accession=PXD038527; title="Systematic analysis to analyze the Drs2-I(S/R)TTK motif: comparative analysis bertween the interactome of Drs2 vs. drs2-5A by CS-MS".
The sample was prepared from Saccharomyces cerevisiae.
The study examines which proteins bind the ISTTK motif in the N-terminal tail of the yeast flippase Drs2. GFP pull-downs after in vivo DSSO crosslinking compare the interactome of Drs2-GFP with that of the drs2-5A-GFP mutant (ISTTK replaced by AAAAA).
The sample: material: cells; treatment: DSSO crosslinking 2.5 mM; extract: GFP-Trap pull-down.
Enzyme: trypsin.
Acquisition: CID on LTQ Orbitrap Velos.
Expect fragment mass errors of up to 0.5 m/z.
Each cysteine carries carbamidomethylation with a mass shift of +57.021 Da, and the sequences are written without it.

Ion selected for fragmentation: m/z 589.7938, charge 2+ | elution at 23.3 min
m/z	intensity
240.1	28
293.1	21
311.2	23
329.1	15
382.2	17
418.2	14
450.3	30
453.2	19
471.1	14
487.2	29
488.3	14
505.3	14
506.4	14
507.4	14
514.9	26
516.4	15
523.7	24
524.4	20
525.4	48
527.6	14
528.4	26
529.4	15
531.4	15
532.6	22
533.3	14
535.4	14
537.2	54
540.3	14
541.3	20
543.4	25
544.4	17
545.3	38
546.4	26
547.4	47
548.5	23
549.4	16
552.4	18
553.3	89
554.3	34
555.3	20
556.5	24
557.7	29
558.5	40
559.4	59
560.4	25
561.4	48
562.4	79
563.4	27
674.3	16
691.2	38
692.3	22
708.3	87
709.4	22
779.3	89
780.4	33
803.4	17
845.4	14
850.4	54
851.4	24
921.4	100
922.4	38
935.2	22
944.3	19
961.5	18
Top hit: EKAAAEEFQR 99%
Chemical formula: C50H79N15O18
Calculated monoisotopic mass: 1177.5728 Da
Error: +0.3 ppm
Backbone bonds with an ion: 6 of 9
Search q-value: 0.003
Measured neutral mass: 1177.573 Da
Peaks accounted for: 450.3 [y3], 708.3 [y5], 779.3 [y6], 850.4 [y7], 921.4 [y8], 525.4 [y9^2+], 329.1 [b3], 240.1 [b2-18], 311.2 [b3-18], 382.2 [b4-18], 453.2 [b5-18], 709.4 [y5 M+1], 780.4 [y6 M+1], 851.4 [y7 M+1], 922.4 [y8 M+1]